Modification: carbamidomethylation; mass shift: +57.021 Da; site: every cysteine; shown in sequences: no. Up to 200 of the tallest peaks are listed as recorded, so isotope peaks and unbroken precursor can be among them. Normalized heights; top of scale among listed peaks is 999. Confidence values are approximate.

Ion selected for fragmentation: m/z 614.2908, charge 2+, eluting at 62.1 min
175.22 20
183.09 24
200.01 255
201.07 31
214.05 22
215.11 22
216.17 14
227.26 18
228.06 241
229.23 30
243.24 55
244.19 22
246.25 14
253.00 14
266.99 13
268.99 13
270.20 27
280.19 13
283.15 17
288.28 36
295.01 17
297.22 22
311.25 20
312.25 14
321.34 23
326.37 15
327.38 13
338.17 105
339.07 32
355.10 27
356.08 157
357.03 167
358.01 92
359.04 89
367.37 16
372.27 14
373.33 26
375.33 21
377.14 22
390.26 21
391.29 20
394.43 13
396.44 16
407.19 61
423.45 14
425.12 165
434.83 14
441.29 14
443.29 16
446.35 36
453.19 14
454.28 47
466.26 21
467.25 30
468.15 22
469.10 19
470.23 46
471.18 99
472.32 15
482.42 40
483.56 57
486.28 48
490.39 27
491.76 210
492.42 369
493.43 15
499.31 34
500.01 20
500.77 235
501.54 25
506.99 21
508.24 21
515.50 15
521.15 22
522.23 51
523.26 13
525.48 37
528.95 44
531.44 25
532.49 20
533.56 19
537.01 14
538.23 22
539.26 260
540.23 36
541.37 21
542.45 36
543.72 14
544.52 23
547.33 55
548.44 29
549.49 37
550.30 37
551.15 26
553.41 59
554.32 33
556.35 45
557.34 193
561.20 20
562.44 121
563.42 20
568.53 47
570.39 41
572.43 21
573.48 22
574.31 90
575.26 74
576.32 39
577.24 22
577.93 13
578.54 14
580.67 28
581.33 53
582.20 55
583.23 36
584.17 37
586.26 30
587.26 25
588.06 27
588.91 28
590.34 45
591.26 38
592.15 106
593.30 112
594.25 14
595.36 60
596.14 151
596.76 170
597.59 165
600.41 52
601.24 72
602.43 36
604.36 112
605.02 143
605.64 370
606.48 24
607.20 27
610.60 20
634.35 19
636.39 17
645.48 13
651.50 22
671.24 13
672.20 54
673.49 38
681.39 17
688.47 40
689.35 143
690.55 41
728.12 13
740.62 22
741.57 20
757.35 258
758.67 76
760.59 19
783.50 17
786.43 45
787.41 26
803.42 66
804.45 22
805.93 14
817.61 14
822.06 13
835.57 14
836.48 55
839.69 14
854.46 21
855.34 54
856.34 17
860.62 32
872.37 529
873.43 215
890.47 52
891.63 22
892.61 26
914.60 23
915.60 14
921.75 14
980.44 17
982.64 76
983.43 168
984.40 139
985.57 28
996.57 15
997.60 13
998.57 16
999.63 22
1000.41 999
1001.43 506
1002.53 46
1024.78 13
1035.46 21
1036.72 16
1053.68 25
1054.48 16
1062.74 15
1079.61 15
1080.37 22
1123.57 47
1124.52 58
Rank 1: NIQDFANSYR
Confidence: 99%
Mass error: -0.8 ppm
Intensity explained: 49%
Cleavages seen: 7 of 9
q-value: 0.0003
Protein's organism: Thermaerobacillus caldiproteolyticus
Neutral mass: 1226.567 Da
Peak annotations: 200.01: a(2); 228.06: b(2); 338.17: y(2) or b(3)-H2O; 356.08: b(3); 407.19: y(3)-H2O; 425.12: y(3); 471.18: b(4); 472.32: b(4) isotope; 491.76: y(8)-H2O++; 500.77: y(8)++; 522.23: y(4)-NH3; 523.26: y(4)-NH3 isotope; 539.26: y(4); 540.23: y(4) isotope; 557.34: y(9)++; 593.30: y(5)-NH3; 594.25: y(5)-NH3 isotope; 601.24: b(5)-NH3; 602.43: b(5)-NH3 isotope; 605.64: precursor-H2O++; 689.35: b(6); 690.55: b(6) isotope; 757.35: y(6); 803.42: b(7); 804.45: b(7) isotope; 855.34: y(7)-NH3; 856.34: y(7)-NH3 isotope; 872.37: y(7); 873.43: y(7) isotope; 890.47: b(8); 891.63: b(8) isotope; 983.43: y(8)-NH3; 1000.41: y(8); 1001.43: y(8) isotope; 1035.46: b(9)-H2O

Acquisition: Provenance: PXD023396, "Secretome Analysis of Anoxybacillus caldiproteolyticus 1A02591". Organism of origin: Thermaerobacillus caldiproteolyticus. Sample conditions: strain: 1A02591; material: culture supernatant (secretome); medium: casein medium (0.3% casein, 0.2% yeast extract, artificial seawater, pH 7.5); time: 12 h growth at 55°C; extract: TCA/acetone precipitated proteins, trypsin digest; genome: JAEILW000000000. Protease: trypsin. Instrument: LTQ Orbitrap Elite (fragmentation by CID). Expect fragment mass errors of up to 0.5 m/z.